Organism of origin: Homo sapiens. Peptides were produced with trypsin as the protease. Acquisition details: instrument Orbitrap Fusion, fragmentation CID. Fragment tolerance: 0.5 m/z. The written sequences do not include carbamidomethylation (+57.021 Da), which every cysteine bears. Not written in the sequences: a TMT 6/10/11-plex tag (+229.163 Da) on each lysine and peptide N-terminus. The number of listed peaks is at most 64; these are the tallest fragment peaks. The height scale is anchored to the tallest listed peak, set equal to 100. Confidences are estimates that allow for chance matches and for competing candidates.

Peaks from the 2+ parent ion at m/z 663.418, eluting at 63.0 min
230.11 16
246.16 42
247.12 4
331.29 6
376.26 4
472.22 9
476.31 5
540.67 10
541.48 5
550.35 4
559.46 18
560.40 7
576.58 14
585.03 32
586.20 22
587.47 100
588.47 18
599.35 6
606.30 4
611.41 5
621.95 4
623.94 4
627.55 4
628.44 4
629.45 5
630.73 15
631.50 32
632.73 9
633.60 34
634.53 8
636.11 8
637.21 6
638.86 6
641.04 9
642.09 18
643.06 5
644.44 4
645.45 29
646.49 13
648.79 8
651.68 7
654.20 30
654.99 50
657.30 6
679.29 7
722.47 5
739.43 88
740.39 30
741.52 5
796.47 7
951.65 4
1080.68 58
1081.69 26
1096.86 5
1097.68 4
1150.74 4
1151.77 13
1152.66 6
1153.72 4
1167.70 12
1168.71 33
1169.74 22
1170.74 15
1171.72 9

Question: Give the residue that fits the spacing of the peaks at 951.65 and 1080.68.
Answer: The two peaks differ by 129.03; this matches glutamate (E), residue mass 129.04.

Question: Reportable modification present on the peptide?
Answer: Negative.

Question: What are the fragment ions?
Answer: 246.16 is y(2)+, 739.43 is y(7)+, 587.47 is b(1)+, 741.52 is b(3)+, 951.65 is b(5)+, 1080.68 is b(6)+, 1151.77 is b(7)+, 576.58 is b(7)++, 722.47 is y(7)-NH3+, 559.46 is a(1)+, 654.20 is precursor-H2O++, 588.47 is b(1)+ isotope, 740.39 is y(7)+ isotope, 1081.69 is b(6)+ isotope, 1152.66 is b(7)+ isotope

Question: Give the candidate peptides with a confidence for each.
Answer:
1. KPGPLEAR (98%)

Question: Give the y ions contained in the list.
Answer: y2 and y7.

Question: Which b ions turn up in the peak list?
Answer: b1, b3, b5, b6 and b7.